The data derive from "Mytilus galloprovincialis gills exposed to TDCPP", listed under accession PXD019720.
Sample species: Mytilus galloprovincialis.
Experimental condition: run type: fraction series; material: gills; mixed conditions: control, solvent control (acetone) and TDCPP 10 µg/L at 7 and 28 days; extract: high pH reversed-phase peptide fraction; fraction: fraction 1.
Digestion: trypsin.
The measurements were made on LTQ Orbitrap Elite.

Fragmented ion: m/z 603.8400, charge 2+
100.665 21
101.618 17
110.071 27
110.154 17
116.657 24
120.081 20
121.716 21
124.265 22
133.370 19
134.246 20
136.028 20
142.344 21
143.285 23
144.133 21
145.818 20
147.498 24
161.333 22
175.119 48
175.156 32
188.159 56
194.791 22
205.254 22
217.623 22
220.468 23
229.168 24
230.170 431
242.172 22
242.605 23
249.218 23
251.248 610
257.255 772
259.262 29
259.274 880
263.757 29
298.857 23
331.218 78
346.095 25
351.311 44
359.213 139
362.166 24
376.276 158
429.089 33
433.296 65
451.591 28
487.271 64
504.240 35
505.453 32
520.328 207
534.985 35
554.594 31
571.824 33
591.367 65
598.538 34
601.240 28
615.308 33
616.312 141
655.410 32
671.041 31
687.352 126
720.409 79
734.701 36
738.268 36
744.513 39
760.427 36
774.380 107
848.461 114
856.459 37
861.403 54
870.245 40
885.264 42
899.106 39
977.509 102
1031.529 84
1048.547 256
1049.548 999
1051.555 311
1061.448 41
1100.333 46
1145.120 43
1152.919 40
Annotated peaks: 376.28 is y1 | 433.30 is y2 | 520.33 is y3 | 591.37 is y4 | 720.41 is y5 | 848.46 is y6 | 359.21 is b1 | 487.27 is b2 | 616.31 is b3 | 687.35 is b4 | 774.38 is b5 | 331.22 is a1 | 230.17 is whole tag
ID: [TMT6plex]-EQEASGK[TMT6plex]
Probability: 99%
Lower-ranked matches: -
Modifications: a TMT 6/10/11-plex tag on the N-terminus and a TMT 6/10/11-plex tag on K7; Monoisotopic mass: 1205.6658 Da; Precursor mass error: -0.3 ppm; Bonds covered: 6 of 6; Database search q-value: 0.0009; Source protein: B3/B4 tRNA-binding domain-containing protein (MGAL_10B056785, A0A8B6ELQ2); Residues: 245-251; Species: Mytilus galloprovincialis; Observed mass: 1205.665 Da